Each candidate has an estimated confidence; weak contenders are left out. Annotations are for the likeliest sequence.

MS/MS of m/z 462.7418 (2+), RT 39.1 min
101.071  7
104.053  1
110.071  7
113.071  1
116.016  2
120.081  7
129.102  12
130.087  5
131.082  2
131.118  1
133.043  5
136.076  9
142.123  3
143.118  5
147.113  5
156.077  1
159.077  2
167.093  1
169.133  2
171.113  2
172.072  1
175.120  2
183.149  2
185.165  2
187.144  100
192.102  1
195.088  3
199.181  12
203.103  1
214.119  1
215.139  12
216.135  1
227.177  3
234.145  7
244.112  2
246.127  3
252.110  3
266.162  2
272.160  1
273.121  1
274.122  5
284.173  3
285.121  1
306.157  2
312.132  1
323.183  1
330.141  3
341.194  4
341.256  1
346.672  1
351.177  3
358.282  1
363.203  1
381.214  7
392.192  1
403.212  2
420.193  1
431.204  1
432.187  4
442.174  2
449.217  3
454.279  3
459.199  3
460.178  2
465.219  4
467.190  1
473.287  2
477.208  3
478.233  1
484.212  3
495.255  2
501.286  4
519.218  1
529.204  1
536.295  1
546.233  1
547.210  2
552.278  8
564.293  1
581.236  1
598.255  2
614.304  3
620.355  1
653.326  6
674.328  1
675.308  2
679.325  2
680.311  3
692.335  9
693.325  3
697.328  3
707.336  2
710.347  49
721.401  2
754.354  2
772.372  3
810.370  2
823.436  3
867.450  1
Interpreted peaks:
147.11	y1 +K
234.15	y2 +S
381.21	y3 +F
495.26	y4 +N
552.28	y5 +G
653.33	y6 +T
710.35	y7 +G
823.44	y8 +L
215.14	b2 +TL
272.16	b3 +G
129.10	y1-H2O
130.09	y1-NH3
216.14	y2-H2O
363.20	y3-H2O
478.23	y4-NH3
692.34	y7-H2O
693.33	y7-NH3
346.67	y7-H2O++
403.21	y8-H2O++
187.14	a2
131.08	internal GT-CO
143.12	internal LG-CO
159.08	internal GT
171.11	internal LG
172.07	internal GN
273.12	internal TGN
330.14	internal GTGN
120.08	immonium F
Matches:
1. TLGTGNFSK, 0.99
Mods: none
Formula: C40H65N11O14
Intensity explained: 60%
Bonds covered: 8 of 8
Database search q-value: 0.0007
Measured neutral mass: 923.469 Da
Order not shown by the fragments: none

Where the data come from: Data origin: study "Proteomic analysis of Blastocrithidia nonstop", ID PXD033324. Recorded for this sample: organism: Blastocrithidia nonstop; strain: p57; material: cells; extract: tryptic peptides (FASP). Enzyme: trypsin. The instrument was LTQ Orbitrap Elite, and the fragmentation method was HCD.